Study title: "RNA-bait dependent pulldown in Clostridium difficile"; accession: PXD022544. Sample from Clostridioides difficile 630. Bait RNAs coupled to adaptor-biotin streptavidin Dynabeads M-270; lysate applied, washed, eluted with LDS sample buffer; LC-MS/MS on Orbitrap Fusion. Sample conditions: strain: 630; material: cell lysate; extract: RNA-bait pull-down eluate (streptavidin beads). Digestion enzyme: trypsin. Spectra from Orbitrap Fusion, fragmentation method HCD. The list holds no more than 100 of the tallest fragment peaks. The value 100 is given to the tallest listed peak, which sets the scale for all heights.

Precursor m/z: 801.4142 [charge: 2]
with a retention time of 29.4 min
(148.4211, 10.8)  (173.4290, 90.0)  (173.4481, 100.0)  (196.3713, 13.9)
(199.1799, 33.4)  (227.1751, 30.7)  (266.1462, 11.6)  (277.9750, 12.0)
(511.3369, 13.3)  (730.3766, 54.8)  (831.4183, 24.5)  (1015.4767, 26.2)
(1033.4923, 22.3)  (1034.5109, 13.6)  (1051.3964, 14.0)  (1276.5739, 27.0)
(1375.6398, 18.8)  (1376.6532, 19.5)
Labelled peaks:
- 730.3766: y(6)
- 831.4183: y(7)
- 1033.4923: y(8)
- 1276.5739: y(10)
- 1375.6398: y(11)
- 227.1751: b(2)
- 1015.4767: y(8)-18
- 199.1799: a(2)
- 1376.6532: y(11)+i
Ranking:
* ILVNEW[Oxidation]TPEDITR - tentative
Precursor neutral mass: 1600.814 Da